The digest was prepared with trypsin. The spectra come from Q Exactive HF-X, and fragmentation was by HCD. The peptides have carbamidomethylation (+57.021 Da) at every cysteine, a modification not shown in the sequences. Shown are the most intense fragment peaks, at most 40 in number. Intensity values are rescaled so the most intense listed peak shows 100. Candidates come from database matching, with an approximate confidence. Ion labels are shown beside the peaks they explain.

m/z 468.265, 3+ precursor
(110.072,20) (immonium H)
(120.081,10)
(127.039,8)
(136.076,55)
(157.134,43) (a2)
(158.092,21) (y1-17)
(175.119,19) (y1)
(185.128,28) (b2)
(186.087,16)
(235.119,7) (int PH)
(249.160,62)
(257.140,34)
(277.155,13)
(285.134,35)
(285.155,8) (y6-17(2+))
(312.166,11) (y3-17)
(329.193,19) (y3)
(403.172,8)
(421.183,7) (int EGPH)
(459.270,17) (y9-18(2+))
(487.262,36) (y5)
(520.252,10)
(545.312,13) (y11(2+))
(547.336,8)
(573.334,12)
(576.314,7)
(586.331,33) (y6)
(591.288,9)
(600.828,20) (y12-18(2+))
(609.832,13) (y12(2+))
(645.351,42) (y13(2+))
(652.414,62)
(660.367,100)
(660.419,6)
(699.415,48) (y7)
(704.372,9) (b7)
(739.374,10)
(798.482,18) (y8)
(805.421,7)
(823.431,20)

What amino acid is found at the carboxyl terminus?
It is arginine (R).

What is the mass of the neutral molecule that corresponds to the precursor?
1401.773 Da, from (m/z − 1.00728) × 3.

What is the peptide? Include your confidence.
LAEGPHVIVGTPGR (near certain, 99%)

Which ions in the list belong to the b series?
b2 and b7.